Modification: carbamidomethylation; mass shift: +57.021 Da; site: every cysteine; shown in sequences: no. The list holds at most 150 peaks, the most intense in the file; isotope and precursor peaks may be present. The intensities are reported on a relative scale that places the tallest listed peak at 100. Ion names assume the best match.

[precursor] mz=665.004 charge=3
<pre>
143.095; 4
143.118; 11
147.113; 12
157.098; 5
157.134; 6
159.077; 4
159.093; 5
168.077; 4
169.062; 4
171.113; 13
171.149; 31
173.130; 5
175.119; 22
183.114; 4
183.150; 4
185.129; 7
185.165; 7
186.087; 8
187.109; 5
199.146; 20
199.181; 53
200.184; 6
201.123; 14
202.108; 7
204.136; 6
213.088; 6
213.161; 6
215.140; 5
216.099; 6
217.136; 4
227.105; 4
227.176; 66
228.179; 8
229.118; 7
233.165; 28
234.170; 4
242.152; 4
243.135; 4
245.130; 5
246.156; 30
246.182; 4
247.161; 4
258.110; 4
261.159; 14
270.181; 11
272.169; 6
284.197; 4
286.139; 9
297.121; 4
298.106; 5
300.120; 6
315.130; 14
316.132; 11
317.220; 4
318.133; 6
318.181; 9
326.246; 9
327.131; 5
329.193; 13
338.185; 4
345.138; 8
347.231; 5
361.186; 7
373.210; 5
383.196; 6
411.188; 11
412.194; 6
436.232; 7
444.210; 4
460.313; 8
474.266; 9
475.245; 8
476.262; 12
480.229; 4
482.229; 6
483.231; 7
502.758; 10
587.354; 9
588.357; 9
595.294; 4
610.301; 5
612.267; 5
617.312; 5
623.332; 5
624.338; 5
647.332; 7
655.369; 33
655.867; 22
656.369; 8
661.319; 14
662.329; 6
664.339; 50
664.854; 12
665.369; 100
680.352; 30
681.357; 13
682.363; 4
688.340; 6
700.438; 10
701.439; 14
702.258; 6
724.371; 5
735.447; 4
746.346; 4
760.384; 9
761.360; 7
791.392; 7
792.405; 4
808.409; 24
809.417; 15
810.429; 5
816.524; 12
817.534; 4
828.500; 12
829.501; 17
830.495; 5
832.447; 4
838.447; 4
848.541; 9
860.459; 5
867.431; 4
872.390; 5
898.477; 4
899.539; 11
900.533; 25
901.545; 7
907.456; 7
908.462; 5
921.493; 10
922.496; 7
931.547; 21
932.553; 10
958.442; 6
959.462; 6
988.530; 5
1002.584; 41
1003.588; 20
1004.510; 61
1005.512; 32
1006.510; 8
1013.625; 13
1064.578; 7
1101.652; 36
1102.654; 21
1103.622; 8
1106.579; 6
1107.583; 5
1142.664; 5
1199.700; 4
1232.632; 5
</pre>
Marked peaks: 175.119 [y1+ +R]; 338.185 [y2+ +Y]; 475.245 [y3+ +H]; 661.319 [y4+ +W]; 760.384 [y5+ +V]; 907.456 [y6+ +F]; 1004.510 [y7+ +P]; 502.758 [y7++]; 261.159 [b2+ +FL]; 318.181 [b3+ +G]; 233.165 [a2+]; 159.093 [imm W]; 234.170 [a2+ isotope]; 908.462 [y6+ isotope]; 1005.512 [y7+ isotope]; 1006.510 [y7+ 2nd isotope]
Putative peptide: FLGVESQEVPFVWHYR - 99%
Mods: none
Calculated monoisotopic mass: 1991.9894 Da
Explained intensity: 14%
Bonds covered: 9 of 15
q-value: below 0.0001
Taxon: Ectocarpus siliculosus
Likely also present: ILVADGSLVLTVK (2+, m/z 664.41): 147.113 [y1+]; 227.176 [b2+]; 246.182 [y2+]; 326.246 [b3+]; 347.231 [y3+]; 460.313 [y4+]; 931.547 [y9+]; 1002.584 [y10+]; 1101.652 [y11+]

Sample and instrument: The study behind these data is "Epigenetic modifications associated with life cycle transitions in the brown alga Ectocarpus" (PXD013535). organism=Ectocarpus siliculosus. The sample: strain: Ec32; material: histones from isolated nuclei; extract: acid-extracted histones, SDS-PAGE gel band, protease digest. Peptides were produced with trypsin as the protease. Recorded with HCD fragmentation (instrument: Q Exactive HF-X).